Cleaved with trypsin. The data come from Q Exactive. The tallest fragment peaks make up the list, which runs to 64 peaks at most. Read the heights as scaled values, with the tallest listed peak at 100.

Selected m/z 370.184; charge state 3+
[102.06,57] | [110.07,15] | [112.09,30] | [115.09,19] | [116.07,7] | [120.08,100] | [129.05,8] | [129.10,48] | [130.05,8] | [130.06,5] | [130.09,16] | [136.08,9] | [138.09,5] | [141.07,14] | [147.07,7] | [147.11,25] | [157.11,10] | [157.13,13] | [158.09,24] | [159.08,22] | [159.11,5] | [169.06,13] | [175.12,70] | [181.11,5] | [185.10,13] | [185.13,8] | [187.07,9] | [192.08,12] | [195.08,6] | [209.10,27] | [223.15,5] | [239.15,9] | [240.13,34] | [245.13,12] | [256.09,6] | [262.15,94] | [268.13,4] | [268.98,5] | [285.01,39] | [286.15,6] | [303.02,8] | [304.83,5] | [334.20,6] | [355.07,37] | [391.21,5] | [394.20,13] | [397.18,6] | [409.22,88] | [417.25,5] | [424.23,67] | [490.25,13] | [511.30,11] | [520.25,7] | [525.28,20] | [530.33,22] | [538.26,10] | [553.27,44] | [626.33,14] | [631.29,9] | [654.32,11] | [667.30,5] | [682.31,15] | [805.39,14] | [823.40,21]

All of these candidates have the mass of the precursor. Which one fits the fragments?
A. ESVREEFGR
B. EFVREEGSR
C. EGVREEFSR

EGVREEFSR, labeled C. For the b and y ions, the match counts are 2 for A, 3 for B and 8 for C.

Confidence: 0.99
Peak assignments: 102.06 a1 | 112.09 Imm-R-NH3 | 120.08 Imm-F | 157.11 y1-H2O | 158.09 y1-NH3 | 159.08 a2 | 169.06 b2-H2O | 175.12 y1 | 187.07 b2 | 245.13 y2-NH3 | 262.15 y2 | 268.13 b3-H2O | 286.15 internal RE | 391.21 y3-H2O | 409.22 y3 | 424.23 b4-H2O | 490.25 y8^2 | 520.25 y4-H2O | 538.26 y4 | 553.27 b5-H2O | 667.30 y5 | 682.31 b6-H2O | 805.39 y6-H2O | 823.40 y6